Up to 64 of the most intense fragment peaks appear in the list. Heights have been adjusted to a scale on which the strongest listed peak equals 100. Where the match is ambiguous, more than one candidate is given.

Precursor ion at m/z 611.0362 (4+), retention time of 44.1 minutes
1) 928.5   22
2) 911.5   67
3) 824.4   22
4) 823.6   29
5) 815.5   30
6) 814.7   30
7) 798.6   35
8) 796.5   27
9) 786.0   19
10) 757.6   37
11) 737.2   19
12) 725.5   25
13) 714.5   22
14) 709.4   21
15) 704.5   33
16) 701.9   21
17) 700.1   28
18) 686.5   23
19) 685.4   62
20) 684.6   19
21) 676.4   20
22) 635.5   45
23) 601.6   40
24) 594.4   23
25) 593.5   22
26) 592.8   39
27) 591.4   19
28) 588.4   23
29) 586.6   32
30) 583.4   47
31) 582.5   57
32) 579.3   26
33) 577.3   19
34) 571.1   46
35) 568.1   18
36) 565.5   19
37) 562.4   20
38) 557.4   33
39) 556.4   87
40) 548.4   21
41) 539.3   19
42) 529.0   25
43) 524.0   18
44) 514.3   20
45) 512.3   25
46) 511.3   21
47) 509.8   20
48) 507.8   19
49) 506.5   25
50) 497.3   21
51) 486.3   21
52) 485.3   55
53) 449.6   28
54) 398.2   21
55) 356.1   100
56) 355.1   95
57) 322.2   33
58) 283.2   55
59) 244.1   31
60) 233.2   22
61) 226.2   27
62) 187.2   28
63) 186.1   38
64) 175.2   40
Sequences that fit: {"NVKGIRDDIEEEDDQEAYFR": "very high"}
PTMs: none | Chemical formula: C103H157N29O40 | Intensity explained: 32% | Backbone bonds with an ion: 11 of 19 | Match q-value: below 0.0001 | From protein: ATP-dependent RNA helicase DDX42 (Ddx42, Q810A7) | Order taken from the database: N1-I5, R6-I9, D14-Q15
Marked peaks:
* 175.2 = y1
* 186.1 = a2
* 322.2 = y2
* 485.3 = y3
* 486.3 = y3 M+1
* 506.5 = b9 2+
* 512.3 = b5
* 539.3 = y4-NH3
* 556.4 = y4
* 557.4 = y4 M+1
* 571.1 = b10 2+
* 635.5 = b11 2+
* 685.4 = y5
* 686.5 = y5 M+1
* 700.1 = b12 2+
* 757.6 = b13 2+
* 796.5 = y6-NH3
* 928.5 = y7

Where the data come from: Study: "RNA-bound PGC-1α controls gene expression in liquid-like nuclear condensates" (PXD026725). In terms of species, the sample is from Mus musculus. The digestion used trypsin. Expect fragment mass errors of up to 0.5 m/z.